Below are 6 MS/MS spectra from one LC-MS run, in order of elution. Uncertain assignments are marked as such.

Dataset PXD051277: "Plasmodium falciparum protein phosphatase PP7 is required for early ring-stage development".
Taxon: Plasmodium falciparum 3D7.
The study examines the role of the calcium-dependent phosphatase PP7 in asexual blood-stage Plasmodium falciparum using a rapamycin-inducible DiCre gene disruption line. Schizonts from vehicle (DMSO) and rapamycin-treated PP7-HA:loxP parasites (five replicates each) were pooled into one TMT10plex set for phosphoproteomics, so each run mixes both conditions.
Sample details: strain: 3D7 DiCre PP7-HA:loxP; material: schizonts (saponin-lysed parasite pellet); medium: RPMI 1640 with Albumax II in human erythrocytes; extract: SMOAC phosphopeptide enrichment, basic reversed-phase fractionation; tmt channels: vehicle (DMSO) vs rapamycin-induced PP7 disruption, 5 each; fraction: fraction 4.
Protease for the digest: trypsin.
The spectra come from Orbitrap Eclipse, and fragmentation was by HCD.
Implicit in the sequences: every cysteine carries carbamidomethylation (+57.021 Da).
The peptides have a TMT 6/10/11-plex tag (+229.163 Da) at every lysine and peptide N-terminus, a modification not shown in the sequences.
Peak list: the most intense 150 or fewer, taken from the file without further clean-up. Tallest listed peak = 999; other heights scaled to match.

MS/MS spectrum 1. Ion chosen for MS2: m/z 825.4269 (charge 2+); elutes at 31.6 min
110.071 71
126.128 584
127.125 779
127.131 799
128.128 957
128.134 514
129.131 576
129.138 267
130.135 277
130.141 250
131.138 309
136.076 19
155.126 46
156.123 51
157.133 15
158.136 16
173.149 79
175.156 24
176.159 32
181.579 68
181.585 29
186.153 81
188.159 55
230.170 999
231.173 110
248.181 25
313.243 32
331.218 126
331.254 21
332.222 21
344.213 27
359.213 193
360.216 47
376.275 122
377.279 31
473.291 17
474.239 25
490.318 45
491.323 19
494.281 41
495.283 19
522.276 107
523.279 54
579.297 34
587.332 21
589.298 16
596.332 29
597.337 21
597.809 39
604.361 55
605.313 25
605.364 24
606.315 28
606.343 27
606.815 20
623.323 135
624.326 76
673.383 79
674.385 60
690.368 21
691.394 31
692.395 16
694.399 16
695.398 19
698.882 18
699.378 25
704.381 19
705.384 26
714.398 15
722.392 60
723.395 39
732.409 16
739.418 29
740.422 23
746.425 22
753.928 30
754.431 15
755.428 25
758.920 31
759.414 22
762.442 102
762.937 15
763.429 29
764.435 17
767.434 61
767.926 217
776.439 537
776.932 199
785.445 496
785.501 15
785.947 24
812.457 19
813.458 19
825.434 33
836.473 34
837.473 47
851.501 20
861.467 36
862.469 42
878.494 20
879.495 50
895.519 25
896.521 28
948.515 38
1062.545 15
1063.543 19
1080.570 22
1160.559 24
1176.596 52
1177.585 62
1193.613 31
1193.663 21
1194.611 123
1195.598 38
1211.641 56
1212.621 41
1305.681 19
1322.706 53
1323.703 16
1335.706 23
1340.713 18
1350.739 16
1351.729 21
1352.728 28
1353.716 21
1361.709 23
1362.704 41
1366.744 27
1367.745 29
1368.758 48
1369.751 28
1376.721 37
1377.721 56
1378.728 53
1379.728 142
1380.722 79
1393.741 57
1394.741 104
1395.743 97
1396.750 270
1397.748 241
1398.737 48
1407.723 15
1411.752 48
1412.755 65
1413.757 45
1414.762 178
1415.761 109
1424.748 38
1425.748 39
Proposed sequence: EYTVRS[+79.9663]NNK selected as M+1 [secure, 99%]
Fragment ions: 126.128 tag reporter, 127.125 tag reporter, 127.131 tag reporter, 128.128 tag reporter, 128.134 tag reporter, 129.131 tag reporter, 129.138 tag reporter, 130.135 tag reporter, 130.141 tag reporter, 131.138 tag reporter, 136.076 imm Y, 230.170 intact tag, 231.173 intact tag isotope, 331.218 a1, 332.222 a1 isotope, 359.213 b1, 360.216 b1 isotope, 376.275 y1, 377.279 y1 isotope, 473.291 y2-NH3, 490.318 y2, 491.323 y2 isotope, 494.281 a2, 495.283 a2 isotope, 522.276 b2, 523.279 b2 isotope, 587.332 y3-NH3, 604.361 y3, 605.313 b3-H2O, 605.364 y3 isotope, 606.315 b3-H2O isotope, 623.323 b3, 624.326 b3 isotope, 673.383 y4-H3PO4, 674.385 y4-H3PO4 isotope, 694.399 a4, 695.398 a4 isotope, 704.381 b4-H2O, 705.384 b4-H2O isotope, 722.392 b4, 723.395 b4 isotope, 861.467 b5-NH3, 862.469 b5-NH3 isotope, 878.494 b5, 879.495 b5 isotope

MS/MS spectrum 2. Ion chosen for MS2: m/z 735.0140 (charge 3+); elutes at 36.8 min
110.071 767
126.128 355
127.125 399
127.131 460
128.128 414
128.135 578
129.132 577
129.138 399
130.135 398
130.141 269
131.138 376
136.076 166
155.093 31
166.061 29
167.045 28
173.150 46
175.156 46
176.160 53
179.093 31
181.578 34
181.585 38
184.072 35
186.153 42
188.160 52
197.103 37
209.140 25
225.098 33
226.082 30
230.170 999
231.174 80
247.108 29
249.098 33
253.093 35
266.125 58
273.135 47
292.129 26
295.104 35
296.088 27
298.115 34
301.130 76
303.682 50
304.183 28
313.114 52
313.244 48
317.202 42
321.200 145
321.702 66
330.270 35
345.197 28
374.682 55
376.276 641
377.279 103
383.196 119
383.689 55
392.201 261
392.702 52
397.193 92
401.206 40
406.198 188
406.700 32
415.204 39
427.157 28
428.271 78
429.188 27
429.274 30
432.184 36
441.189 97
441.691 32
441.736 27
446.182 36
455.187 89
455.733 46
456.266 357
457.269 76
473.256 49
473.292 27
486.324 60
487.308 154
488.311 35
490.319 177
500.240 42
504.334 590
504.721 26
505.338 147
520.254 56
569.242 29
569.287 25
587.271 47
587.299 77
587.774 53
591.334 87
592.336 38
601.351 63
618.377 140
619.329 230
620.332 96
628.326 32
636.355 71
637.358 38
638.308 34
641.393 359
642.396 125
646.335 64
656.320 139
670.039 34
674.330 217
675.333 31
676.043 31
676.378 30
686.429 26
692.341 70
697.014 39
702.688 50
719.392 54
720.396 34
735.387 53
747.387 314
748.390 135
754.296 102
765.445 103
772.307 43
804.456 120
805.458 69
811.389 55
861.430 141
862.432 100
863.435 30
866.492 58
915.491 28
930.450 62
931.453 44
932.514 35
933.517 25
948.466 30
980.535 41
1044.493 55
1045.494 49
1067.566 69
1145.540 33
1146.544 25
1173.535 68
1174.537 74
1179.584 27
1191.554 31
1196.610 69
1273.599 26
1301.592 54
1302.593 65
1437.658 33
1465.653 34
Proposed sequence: PEYQNS[+79.9663]NEQYHQK [secure, 99%]
Fragment ions: 110.071 imm H, 126.128 tag reporter, 127.125 tag reporter, 127.131 tag reporter, 128.128 tag reporter, 128.135 tag reporter, 129.132 tag reporter, 129.138 tag reporter, 130.135 tag reporter, 130.141 tag reporter, 131.138 tag reporter, 136.076 imm Y, 230.170 intact tag, 231.174 intact tag isotope, 266.125 HQ internal, 273.135 YH-CO internal, 292.129 YQ internal, 301.130 YH internal, 321.200 y3++, 321.702 y3++ isotope, 376.276 y1, 377.279 y1 isotope, 428.271 a2, 429.188 QYH internal, 429.274 a2 isotope, 456.266 b2, 457.269 b2 isotope, 486.324 y2-H2O, 487.308 y2-NH3, 488.311 y2-NH3 isotope, 504.334 y2, 505.338 y2 isotope, 591.334 a3, 592.336 a3 isotope, 619.329 b3, 620.332 b3 isotope, 641.393 y3, 642.396 y3 isotope, 719.392 a4, 720.396 a4 isotope, 747.387 b4, 748.390 b4 isotope, 804.456 y4, 805.458 y4 isotope, 861.430 b5, 862.432 b5 isotope, 863.435 b5 2nd isotope, 915.491 y5-NH3, 930.450 b6-H3PO4, 931.453 b6-H3PO4 isotope, 932.514 y5, 933.517 y5 isotope, 1044.493 b7-H3PO4, 1045.494 b7-H3PO4 isotope, 1173.535 b8-H3PO4, 1174.537 b8-H3PO4 isotope, 1301.592 b9-H3PO4, 1302.593 b9-H3PO4 isotope

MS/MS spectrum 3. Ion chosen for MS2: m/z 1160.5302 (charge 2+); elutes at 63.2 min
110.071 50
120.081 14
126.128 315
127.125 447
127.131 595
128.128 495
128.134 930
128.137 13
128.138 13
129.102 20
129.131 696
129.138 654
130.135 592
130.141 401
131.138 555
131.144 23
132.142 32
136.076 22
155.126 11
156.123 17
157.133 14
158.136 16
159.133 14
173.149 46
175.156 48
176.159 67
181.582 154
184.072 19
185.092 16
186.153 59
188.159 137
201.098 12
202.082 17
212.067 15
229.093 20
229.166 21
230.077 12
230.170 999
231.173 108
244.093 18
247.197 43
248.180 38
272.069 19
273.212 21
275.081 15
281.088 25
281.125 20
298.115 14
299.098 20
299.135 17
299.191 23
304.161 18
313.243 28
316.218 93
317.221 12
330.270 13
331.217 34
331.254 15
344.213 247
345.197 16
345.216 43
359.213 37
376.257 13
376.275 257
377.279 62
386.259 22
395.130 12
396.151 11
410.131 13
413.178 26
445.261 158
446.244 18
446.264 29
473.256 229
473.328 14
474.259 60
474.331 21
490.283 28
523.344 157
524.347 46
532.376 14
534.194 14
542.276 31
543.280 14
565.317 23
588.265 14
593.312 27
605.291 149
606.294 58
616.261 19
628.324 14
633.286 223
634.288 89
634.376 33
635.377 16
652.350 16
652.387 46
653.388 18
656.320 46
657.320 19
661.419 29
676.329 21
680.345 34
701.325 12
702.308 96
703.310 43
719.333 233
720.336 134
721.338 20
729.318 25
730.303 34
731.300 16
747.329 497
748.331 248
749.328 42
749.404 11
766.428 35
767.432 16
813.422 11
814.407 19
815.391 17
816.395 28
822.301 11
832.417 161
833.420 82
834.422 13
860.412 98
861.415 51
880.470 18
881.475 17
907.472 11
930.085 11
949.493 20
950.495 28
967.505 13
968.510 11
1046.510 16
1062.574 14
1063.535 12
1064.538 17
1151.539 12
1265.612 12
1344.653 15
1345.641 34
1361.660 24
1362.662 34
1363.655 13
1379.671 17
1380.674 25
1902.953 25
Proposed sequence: NECNIPS[+79.9663]NNSNNEFK selected as M+1 [probable, 85%]; or NECNIPSNNS[+79.9663]NNEFK selected as M+1 [outside chance, 10%]
Fragment ions (best match): 120.081 imm F, 126.128 tag reporter, 127.125 tag reporter, 127.131 tag reporter, 128.128 tag reporter, 128.134 tag reporter, 128.137 tag reporter, 128.138 tag reporter, 129.131 tag reporter, 129.138 tag reporter, 130.135 tag reporter, 130.141 tag reporter, 131.138 tag reporter, 131.144 tag reporter, 132.142 tag reporter isotope, 184.072 NS-H2O internal, 201.098 NN-CO internal, 202.082 NS internal, 229.093 NN internal, 230.170 intact tag, 231.173 intact tag isotope, 244.093 NE internal, 275.081 CN internal, 316.218 a1, 317.221 a1 isotope, 344.213 b1, 345.216 b1 isotope, 376.275 y1, 377.279 y1 isotope, 445.261 a2, 446.264 a2 isotope, 473.256 b2, 474.259 b2 isotope, 523.344 y2, 524.347 y2 isotope, 605.291 a3, 606.294 a3 isotope, 616.261 b3-NH3, 633.286 b3, 634.288 b3 isotope, 634.376 y3-H2O, 635.377 y3-H2O isotope, 652.387 y3, 653.388 y3 isotope, 719.333 a4, 720.336 a4 isotope, 721.338 a4 2nd isotope, 729.318 b4-H2O, 730.303 b4-NH3, 731.300 b4-NH3 isotope, 747.329 b4, 748.331 b4 isotope, 749.328 b4 2nd isotope, 749.404 y4-NH3, 766.428 y4, 767.432 y4 isotope, 832.417 a5, 833.420 a5 isotope, 834.422 a5 2nd isotope, 860.412 b5, 861.415 b5 isotope, 880.470 y5, 881.475 y5 isotope, 949.493 y6-H2O, 950.495 y6-H2O isotope, 967.505 y6, 968.510 y6 isotope, 1063.535 y7-H2O, 1064.538 y7-H2O isotope, 1361.660 y10-H3PO4, 1362.662 y10-H3PO4 isotope, 1363.655 y10-H3PO4 2nd isotope

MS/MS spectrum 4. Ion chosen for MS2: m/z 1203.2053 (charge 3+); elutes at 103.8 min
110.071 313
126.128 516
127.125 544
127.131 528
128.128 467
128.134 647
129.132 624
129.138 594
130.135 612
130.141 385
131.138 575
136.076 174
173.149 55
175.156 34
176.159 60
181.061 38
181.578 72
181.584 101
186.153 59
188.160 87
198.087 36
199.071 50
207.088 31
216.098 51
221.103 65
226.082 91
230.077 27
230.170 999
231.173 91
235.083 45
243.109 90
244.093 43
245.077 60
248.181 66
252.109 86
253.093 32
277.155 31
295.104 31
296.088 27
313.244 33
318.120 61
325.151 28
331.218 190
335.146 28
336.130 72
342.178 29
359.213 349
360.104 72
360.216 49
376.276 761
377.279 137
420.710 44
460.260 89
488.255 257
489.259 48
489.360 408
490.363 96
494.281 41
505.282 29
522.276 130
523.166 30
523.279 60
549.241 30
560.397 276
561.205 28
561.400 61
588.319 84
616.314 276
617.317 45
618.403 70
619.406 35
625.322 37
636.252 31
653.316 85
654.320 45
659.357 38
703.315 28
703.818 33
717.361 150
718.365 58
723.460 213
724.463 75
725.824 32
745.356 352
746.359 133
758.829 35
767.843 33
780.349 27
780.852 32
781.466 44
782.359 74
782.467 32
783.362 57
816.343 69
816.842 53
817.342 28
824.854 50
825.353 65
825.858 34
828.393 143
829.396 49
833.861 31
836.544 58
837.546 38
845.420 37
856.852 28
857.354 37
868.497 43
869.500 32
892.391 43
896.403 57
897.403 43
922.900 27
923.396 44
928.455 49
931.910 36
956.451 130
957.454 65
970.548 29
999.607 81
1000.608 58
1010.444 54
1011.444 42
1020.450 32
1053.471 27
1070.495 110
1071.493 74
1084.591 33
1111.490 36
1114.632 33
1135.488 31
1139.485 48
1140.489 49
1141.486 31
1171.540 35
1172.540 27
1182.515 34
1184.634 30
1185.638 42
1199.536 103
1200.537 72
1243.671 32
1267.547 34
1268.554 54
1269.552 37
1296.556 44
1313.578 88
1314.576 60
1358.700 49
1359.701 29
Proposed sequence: EYMENNEQS[+79.9663]MNQSDDNALTNTSYEIK selected as M+1 [uncertain, 45%]; or EYMENNEQSMNQS[+79.9663]DDNALTNTSYEIK selected as M+1 [outside chance, 25%]; or EYMENNEQSMNQSDDNALT[+79.9663]NTSYEIK selected as M+1 [outside chance, 5%]; or another sequence or form [outside chance, 25%]
Fragment ions (best match): 126.128 tag reporter, 127.125 tag reporter, 127.131 tag reporter, 128.128 tag reporter, 128.134 tag reporter, 129.132 tag reporter, 129.138 tag reporter, 130.135 tag reporter, 130.141 tag reporter, 131.138 tag reporter, 136.076 imm Y, 230.170 intact tag, 231.173 intact tag isotope, 331.218 a1, 359.213 b1, 360.216 b1 isotope, 376.276 y1, 377.279 y1 isotope, 489.360 y2, 490.363 y2 isotope, 494.281 a2, 522.276 b2, 523.279 b2 isotope, 618.403 y3, 619.406 y3 isotope, 625.322 a3, 653.316 b3, 654.320 b3 isotope, 781.466 y4, 782.359 b4, 782.467 y4 isotope, 783.362 b4 isotope, 868.497 y5, 869.500 y5 isotope, 896.403 b5, 897.403 b5 isotope, 1010.444 b6, 1011.444 b6 isotope, 1111.490 a7, 1139.485 b7, 1140.489 b7 isotope, 1141.486 b7 2nd isotope, 1184.634 y8, 1185.638 y8 isotope, 1267.547 b8, 1268.554 b8 isotope, 1269.552 b8 2nd isotope

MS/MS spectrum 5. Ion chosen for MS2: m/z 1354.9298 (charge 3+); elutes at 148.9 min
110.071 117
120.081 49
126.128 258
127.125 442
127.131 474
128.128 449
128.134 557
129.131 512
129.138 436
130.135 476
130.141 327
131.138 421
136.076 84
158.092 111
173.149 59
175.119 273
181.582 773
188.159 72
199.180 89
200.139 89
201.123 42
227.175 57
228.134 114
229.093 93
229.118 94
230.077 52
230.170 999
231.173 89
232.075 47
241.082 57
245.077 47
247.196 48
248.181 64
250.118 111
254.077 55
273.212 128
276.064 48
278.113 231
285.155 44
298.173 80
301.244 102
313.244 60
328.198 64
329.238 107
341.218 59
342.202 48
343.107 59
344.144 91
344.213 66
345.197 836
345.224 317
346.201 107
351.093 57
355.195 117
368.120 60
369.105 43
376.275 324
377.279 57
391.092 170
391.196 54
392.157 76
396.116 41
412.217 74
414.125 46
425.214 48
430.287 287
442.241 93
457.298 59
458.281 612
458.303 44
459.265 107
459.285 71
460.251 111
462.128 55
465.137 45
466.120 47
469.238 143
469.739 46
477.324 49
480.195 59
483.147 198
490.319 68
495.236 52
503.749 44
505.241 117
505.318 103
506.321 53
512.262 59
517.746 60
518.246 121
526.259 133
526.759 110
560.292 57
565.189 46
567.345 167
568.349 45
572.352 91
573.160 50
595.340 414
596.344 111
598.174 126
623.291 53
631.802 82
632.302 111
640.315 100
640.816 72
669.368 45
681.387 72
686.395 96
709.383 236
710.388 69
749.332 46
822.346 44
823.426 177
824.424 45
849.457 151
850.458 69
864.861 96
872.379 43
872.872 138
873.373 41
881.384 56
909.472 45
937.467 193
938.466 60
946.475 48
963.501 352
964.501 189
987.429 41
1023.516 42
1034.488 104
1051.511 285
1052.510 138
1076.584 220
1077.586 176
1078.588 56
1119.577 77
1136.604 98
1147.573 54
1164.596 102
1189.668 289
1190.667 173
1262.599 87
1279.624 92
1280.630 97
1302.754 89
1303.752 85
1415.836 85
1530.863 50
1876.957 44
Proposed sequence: DIHNNNNIDS[+79.9663]S[+79.9663]DNDVEACDDLILINYNINGLR selected as M+1 [probable, 95%]
Fragment ions: 110.071 imm H, 126.128 tag reporter, 127.125 tag reporter, 127.131 tag reporter, 128.128 tag reporter, 128.134 tag reporter, 129.131 tag reporter, 129.138 tag reporter, 130.135 tag reporter, 130.141 tag reporter, 131.138 tag reporter, 136.076 imm Y, 158.092 y1-NH3, 175.119 y1, 199.180 LI-CO internal, 200.139 NI-CO internal, 201.123 ID-CO internal, 227.175 LI internal, 228.134 NI internal, 229.093 NN internal, 229.118 ID internal, 230.077 DN internal, 230.170 intact tag, 231.173 intact tag isotope, 232.075 AC internal, 250.118 NY-CO internal, 276.064 CD internal, 278.113 NY internal, 285.155 ING internal, 298.173 b3++, 328.198 y3-NH3, 341.218 LIN internal, 342.202 DLI internal, 344.144 DVE internal, 345.197 b1, 345.224 y3, 346.201 b1 isotope, 355.195 b4++, 391.092 CDD internal, 391.196 INY internal, 392.157 NYN internal, 396.116 IDS[+79.9663] internal, 412.217 b5++, 430.287 a2, 442.241 y4-NH3, 458.281 b2, 459.265 y4, 459.285 b2 isotope, 462.128 ACDD internal, 469.238 b6++, 469.739 b6++ isotope, 480.195 HNNN internal, 505.241 INYN internal, 517.746 b7-NH3++, 518.246 b7-NH3++ isotope, 526.259 b7++, 526.759 b7++ isotope, 567.345 a3, 568.349 a3 isotope, 572.352 y5, 595.340 b3, 596.344 b3 isotope, 631.802 b9-NH3++, 632.302 b9-NH3++ isotope, 640.315 b9++, 640.816 b9++ isotope, 669.368 y6-NH3, 681.387 a4, 686.395 y6, 709.383 b4, 710.388 b4 isotope, 823.426 b5, 824.424 b5 isotope, 849.457 y7, 850.458 y7 isotope, 909.472 a6, 937.467 b6, 938.466 b6 isotope, 946.475 y8-NH3, 963.501 y8, 964.501 y8 isotope, 1023.516 a7, 1034.488 b7-NH3, 1051.511 b7, 1052.510 b7 isotope, 1076.584 y9, 1077.586 y9 isotope, 1078.588 y9 2nd isotope, 1136.604 a8, 1147.573 b8-NH3, 1164.596 b8, 1189.668 y10, 1190.667 y10 isotope, 1262.599 b9-NH3, 1279.624 b9, 1280.630 b9 isotope, 1302.754 y11, 1303.752 y11 isotope, 1415.836 y12, 1530.863 y13, 1876.957 y16

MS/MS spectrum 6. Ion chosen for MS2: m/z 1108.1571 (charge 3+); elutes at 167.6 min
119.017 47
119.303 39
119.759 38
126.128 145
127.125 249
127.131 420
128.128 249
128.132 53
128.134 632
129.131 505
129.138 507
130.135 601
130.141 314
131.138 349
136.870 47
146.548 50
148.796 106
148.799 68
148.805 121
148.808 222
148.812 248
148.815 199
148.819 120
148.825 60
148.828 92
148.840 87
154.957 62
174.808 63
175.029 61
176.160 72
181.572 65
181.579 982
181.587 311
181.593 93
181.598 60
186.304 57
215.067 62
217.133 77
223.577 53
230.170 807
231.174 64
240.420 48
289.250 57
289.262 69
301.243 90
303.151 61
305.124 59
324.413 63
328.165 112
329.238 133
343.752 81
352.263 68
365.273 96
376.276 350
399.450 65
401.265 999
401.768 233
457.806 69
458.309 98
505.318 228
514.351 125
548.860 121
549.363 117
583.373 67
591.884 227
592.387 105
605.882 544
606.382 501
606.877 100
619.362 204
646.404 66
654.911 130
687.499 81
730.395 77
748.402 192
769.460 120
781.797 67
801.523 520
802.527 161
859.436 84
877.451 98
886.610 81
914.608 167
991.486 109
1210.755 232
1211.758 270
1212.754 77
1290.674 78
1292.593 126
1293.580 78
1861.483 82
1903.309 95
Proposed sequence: VKDILS[+79.9663]NPFTT[+79.9663]S[+79.9663]S[+79.9663]YNEENEK [outside chance, 15%]; or VKDILS[+79.9663]NPFT[+79.9663]TS[+79.9663]S[+79.9663]YNEENEK [outside chance, 15%]; or VKDILS[+79.9663]NPFT[+79.9663]T[+79.9663]S[+79.9663]SYNEENEK [outside chance, 10%]; or VKDILS[+79.9663]NPFTTS[+79.9663]S[+79.9663]Y[+79.9663]NEENEK [outside chance, 10%]; or another sequence or form [uncertain, 50%]
Fragment ions (best match): 126.128 tag reporter, 127.125 tag reporter, 127.131 tag reporter, 128.128 tag reporter, 128.132 tag reporter, 128.134 tag reporter, 129.131 tag reporter, 129.138 tag reporter, 130.135 tag reporter, 130.141 tag reporter, 131.138 tag reporter, 230.170 intact tag, 231.174 intact tag isotope, 301.243 a1, 329.238 b1, 343.752 b2++, 376.276 y1, 401.265 b3++, 401.768 b3++ isotope, 457.806 b4++, 505.318 y2, 514.351 b5++, 548.860 b6-H3PO4++, 549.363 b6-H3PO4++ isotope, 605.882 b7-H3PO4++, 606.382 b7-H3PO4++ isotope, 619.362 y3, 730.395 y4-H2O, 748.402 y4, 801.523 b3, 802.527 b3 isotope, 859.436 y5-H2O, 877.451 y5, 886.610 a4, 914.608 b4, 991.486 y6, 1210.755 b7-H3PO4, 1211.758 b7-H3PO4 isotope, 1212.754 b7-H3PO4 2nd isotope